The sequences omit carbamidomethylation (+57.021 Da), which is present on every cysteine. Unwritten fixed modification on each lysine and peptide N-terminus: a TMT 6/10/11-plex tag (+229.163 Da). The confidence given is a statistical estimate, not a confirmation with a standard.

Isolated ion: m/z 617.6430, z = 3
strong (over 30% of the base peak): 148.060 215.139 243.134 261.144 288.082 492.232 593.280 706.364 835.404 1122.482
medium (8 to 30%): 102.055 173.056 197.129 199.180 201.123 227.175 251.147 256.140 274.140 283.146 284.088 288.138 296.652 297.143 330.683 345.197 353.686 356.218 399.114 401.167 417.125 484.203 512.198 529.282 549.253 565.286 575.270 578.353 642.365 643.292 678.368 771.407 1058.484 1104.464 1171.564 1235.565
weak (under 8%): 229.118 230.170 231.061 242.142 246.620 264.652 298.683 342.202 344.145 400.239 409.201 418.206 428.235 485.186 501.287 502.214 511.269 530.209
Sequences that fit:
1. DM[Oxidation]TLEGDDLILEIE 0.99
Modifications: oxidation on M2
Formula: C76[13C]4H132N15[15N]O31S
Explained intensity: 78%
Measured neutral mass: 1849.907 Da
Marked peaks:
m/z 102.055: imm E
m/z 148.060: y(1)
m/z 173.056: internal-GD
m/z 197.129: internal-TL-H2O
m/z 199.180: internal-LI-CO
m/z 201.123: internal-DL-CO
m/z 215.139: internal-TL
m/z 227.175: internal-LI
m/z 229.118: internal-DL
m/z 230.170: cleaved tag
m/z 231.061: internal-DD
m/z 243.134: y(2)-H2O
m/z 261.144: y(2)
m/z 288.082: internal-GDD
m/z 342.202: internal-DLI
m/z 344.145: internal-DDL
m/z 345.197: b(1)
m/z 356.218: internal-ILE
m/z 401.167: internal-GDDL
m/z 417.125: internal-EGDD
m/z 428.235: b(2)-CH4SO
m/z 492.232: b(2)
m/z 529.282: b(3)-CH4SO
m/z 565.286: a(3)
m/z 575.270: b(3)-H2O
m/z 593.280: b(3)
m/z 642.365: b(4)-CH4SO
m/z 678.368: a(4)
m/z 706.364: b(4)
m/z 771.407: b(5)-CH4SO
m/z 835.404: b(5)
m/z 1058.484: b(8)-CH4SO
m/z 1104.464: b(8)-H2O
m/z 1122.482: b(8)
m/z 1171.564: b(9)-CH4SO
m/z 1235.565: b(9)

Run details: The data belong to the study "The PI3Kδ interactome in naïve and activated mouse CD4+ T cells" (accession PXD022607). Source species: Mus musculus. Experimental condition: material: CD4+ T cell blasts; extract: streptavidin affinity purification; mixed: p110δ-AviTag vs control pull-down, unstimulated vs TCR-stimulated. Peptides were produced with trypsin as the protease. Fragmentation: HCD; instrument: Q Exactive Plus.